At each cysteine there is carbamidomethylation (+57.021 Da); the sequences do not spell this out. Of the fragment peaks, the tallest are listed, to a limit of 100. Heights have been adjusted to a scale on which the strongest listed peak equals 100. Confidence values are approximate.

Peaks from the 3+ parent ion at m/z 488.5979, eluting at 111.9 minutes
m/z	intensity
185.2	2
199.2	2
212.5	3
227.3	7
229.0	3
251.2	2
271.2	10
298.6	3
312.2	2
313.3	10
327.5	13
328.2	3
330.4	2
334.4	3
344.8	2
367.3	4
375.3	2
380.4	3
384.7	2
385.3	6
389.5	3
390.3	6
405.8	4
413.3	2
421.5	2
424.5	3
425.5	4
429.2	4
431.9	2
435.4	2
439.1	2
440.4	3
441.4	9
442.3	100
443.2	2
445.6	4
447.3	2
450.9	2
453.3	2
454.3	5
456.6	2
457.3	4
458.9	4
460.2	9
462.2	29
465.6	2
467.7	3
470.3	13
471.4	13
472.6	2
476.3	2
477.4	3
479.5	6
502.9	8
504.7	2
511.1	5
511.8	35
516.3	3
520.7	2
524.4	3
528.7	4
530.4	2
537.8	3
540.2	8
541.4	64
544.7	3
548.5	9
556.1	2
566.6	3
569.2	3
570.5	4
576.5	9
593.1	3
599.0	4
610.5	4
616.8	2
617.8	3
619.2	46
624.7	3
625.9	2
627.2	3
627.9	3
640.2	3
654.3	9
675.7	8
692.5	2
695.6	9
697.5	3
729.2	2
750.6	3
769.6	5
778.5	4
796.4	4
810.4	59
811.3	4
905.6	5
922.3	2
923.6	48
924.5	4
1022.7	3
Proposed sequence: ILYSAFDLVEQR(+10)
Certainty: high
PTMs: a heavy SILAC label on R12
Chemical formula: C61[13C]6H104N12[15N]4O20
Theoretical neutral mass: 1462.7695 Da
Precursor error: +1.6 ppm
Cleavages seen: 10 of 11
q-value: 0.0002
Source protein: Small ribosomal subunit protein uS7 (rpsG, A6QEJ8)
Location: 42-53
Organism: Staphylococcus aureus
Precursor neutral mass: 1462.772 Da
Order taken from the database: none
Identified fragments:
  185.2 y(1)
  199.2 a(2)
  227.3 b(2)
  271.2 y(4)++
  313.3 y(2)
  385.3 y(6)++
  390.3 b(3)
  442.3 y(3)
  443.2 y(3) M+1
  462.2 b(8)++
  477.4 b(4)
  511.8 b(9)++
  530.4 b(5)-H2O
  541.4 y(4)
  548.5 b(5)
  576.5 b(10)++
  619.2 y(10)++
  654.3 y(5)
  695.6 b(6)
  810.4 b(7)
  811.3 b(7) M+1
  923.6 b(8)
  924.5 b(8) M+1
  1022.7 b(9)

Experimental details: The sample is from Staphylococcus aureus subsp. aureus str. Newman. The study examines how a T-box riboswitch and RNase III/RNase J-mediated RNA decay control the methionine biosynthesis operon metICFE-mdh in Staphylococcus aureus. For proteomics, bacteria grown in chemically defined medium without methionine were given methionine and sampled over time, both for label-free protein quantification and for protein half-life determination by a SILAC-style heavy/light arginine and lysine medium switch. The protease used was trypsin. Fragmentation used: CID. The fragment scans are low resolution (about ±0.5 m/z).